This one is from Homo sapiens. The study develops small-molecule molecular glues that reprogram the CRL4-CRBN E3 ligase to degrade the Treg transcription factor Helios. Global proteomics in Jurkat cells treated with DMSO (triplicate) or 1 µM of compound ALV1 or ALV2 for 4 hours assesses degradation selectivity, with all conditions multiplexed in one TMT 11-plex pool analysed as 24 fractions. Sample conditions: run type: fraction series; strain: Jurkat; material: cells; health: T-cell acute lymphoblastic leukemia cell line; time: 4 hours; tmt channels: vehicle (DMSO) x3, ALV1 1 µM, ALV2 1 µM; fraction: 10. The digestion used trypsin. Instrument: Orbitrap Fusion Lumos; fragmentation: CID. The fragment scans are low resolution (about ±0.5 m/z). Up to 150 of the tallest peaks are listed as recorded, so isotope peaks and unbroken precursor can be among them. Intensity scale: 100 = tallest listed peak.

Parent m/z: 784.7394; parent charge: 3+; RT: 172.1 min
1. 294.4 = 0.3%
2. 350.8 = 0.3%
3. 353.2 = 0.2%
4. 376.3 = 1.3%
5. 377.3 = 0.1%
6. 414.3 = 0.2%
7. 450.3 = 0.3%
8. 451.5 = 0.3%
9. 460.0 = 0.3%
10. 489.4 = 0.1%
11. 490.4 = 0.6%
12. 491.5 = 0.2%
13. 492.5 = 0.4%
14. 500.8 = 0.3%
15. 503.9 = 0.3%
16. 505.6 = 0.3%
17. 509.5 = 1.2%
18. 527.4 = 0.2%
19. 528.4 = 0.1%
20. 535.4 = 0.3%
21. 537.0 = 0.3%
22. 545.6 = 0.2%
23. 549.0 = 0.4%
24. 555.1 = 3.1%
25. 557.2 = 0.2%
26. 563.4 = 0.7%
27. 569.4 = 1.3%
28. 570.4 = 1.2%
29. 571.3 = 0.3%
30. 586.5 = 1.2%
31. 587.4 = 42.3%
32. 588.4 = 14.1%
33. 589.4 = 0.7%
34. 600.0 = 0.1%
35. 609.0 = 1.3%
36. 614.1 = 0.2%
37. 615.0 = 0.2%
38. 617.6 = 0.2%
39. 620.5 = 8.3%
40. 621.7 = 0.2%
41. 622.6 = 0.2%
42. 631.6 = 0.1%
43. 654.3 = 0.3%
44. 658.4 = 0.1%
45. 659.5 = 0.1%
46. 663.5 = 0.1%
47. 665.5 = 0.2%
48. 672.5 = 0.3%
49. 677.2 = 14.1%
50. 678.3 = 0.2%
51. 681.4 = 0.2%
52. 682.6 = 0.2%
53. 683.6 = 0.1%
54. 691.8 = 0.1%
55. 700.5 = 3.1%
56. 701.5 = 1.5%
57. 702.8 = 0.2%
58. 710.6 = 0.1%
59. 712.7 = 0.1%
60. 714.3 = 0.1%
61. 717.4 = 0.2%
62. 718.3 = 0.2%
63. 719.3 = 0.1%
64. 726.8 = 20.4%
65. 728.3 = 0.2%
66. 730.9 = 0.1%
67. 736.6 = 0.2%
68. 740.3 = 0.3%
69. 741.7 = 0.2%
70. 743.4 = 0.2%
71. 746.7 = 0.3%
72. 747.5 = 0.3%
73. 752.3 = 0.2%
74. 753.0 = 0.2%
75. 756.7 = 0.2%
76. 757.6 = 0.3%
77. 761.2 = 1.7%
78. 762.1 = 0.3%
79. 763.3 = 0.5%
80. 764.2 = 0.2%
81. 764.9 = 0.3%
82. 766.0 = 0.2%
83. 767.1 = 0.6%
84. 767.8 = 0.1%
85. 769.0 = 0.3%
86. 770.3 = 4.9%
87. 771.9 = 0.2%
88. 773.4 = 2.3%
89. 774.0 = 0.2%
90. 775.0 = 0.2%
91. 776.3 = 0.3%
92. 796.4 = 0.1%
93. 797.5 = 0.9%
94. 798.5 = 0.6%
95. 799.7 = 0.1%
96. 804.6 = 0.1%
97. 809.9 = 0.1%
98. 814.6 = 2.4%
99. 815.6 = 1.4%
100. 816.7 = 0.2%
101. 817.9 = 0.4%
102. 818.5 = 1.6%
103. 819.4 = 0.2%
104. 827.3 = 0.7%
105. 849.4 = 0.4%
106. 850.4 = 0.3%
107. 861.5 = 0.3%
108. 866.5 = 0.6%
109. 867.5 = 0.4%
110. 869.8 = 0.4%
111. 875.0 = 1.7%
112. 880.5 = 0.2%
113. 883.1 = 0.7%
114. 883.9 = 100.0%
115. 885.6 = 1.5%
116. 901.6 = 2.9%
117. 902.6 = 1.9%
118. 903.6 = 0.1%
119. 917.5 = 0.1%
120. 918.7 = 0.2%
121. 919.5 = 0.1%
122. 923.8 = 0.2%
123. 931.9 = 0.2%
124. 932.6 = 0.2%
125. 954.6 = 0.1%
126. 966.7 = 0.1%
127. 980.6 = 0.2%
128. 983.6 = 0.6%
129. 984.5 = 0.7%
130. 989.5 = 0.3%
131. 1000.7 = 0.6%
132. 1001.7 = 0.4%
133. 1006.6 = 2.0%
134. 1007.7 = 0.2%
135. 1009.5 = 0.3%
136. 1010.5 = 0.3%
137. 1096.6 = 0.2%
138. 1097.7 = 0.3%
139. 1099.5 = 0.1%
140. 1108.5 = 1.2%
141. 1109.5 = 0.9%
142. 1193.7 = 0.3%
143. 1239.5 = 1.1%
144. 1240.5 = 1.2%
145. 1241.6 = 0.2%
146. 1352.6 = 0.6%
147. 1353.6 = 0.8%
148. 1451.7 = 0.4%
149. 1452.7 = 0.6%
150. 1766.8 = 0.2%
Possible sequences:
1. (tmt)-ETEEMC(cam)VMLVSNLPNK(tmt) (prob. 0.90)
PTMs: a TMT 6/10/11-plex tag on the N-terminus, carbamidomethylation on C6 and a TMT 6/10/11-plex tag on K16; Intensity explained: 80%; Bond coverage: 7 of 15; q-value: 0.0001; Protein match: Zinc finger protein 638 (ZNF638, Q14966); Location: 900-915; Taxon: Homo sapiens
Marked peaks: y3 = 587.4; y4 = 700.5; y5 = 814.6; y6 = 901.6; b7²⁺ = 555.1; b8²⁺ = 620.5; b9²⁺ = 677.2; b10²⁺ = 726.8; b11²⁺ = 770.3; b13²⁺ = 883.9; y3+i = 588.4; y4+i = 701.5; y5+i = 815.6; y6+i = 902.6